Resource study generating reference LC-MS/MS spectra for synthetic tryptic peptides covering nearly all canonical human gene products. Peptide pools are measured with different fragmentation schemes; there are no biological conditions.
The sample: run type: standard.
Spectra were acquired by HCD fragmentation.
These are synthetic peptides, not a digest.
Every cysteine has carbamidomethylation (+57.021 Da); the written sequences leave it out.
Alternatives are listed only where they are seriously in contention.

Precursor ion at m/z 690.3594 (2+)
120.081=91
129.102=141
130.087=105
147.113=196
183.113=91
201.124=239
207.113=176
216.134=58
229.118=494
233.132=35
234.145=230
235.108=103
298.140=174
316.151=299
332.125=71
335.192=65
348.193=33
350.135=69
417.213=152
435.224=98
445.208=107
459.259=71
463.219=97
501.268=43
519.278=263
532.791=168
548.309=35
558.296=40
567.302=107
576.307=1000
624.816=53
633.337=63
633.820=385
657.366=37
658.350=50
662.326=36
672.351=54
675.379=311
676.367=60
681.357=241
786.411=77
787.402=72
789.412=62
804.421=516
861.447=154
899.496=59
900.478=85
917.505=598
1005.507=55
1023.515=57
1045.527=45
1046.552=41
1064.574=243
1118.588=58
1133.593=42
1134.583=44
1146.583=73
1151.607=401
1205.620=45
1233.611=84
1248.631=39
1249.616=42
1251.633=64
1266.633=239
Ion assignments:
147.113 → y1
234.145 → y2
335.192 → y3
519.278 → y5
675.379 → y6
804.421 → y7
917.505 → y8
459.259 → y8^2+
1064.574 → y9
532.791 → y9^2+
1151.607 → y10
1266.633 → y11
633.820 → y11^2+
229.118 → b2
316.151 → b3
463.219 → b4
576.307 → b5
861.447 → b7
1045.527 → b9
1146.583 → b10
1233.611 → b11
129.102 → y1-H2O
130.087 → y1-NH3
216.134 → y2-H2O
501.268 → y5-H2O
657.366 → y6-H2O
658.350 → y6-NH3
786.411 → y7-H2O
787.402 → y7-NH3
899.496 → y8-H2O
900.478 → y8-NH3
1133.593 → y10-H2O
1134.583 → y10-NH3
567.302 → y10-H2O^2+
1248.631 → y11-H2O
1249.616 → y11-NH3
624.816 → y11-H2O^2+
298.140 → b3-H2O
445.208 → b4-H2O
558.296 → b5-H2O
201.124 → a2
435.224 → a4
548.309 → a5
1118.588 → a10
1205.620 → a11
681.357 → precursor-H2O^2+
207.113 → SF-CO internal
235.108 → SF internal
332.125 → DSF-H2O internal
348.193 → SFL internal
350.135 → DSF internal
120.081 → imm. F
Top candidate: LDSFLERPSTSK
ID confidence: 99%
Other possibilities: none close
Modifications: none
Elemental formula: C60H98N16O21
Calculated monoisotopic mass: 1378.7092 Da
Matched intensity: 92%
Bonds covered: 10 of 11
Precursor neutral mass: 1378.704 Da
Residues the ladder does not order: P8-S9